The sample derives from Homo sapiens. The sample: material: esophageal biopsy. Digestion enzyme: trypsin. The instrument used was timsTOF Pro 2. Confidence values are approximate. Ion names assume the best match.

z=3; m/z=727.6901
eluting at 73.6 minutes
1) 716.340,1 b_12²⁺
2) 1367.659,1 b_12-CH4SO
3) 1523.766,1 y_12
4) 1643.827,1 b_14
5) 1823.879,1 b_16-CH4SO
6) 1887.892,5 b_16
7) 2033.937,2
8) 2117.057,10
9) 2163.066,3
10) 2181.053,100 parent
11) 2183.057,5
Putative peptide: GRLDSELRNM[Oxidation]QDLVEDFK (confidence 0.60); anything else (confidence 0.40)